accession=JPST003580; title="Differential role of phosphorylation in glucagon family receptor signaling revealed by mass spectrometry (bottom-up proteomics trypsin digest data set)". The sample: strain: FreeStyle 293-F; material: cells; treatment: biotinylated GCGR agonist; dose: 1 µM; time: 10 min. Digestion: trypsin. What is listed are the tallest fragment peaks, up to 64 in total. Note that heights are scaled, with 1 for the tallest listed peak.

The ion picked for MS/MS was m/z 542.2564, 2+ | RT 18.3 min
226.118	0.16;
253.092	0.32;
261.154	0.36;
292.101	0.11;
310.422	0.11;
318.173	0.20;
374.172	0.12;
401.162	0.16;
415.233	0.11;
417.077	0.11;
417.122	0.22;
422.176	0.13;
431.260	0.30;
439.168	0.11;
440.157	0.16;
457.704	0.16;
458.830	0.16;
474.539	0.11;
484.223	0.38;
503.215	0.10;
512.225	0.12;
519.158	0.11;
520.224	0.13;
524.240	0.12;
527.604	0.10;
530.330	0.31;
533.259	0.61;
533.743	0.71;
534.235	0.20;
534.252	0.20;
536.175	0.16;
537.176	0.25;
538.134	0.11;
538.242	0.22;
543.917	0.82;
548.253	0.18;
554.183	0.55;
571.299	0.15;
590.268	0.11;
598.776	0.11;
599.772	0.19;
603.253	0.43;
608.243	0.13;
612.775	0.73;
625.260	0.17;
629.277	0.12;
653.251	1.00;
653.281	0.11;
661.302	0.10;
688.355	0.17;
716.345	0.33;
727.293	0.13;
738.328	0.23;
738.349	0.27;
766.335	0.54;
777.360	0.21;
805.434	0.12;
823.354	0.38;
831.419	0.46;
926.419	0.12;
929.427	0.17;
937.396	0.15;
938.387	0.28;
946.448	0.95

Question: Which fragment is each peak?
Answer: 261.154: y2, 318.173: y3, 431.260: y4, 530.330: y5, 831.419: y8, 946.448: y9, 253.092: b2, 554.183: b5, 653.251: b6, 766.335: b7, 823.354: b8, 937.396: b9, 929.427: y9-NH3, 292.101: b3-H2O, 536.175: b5-H2O, 625.260: a6, 533.743: prec-NH3++, 417.122: internal DGED

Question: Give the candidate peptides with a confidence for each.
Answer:
1. HDGEDVLGNK | near certain

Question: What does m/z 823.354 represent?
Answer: The ion b8 gives the peak at m/z 823.354; it corresponds to the first 8 residues (HDGEDVLG), charge 1+.

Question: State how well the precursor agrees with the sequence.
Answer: That is an error of -0.9 ppm, since the calculated m/z is 542.2569.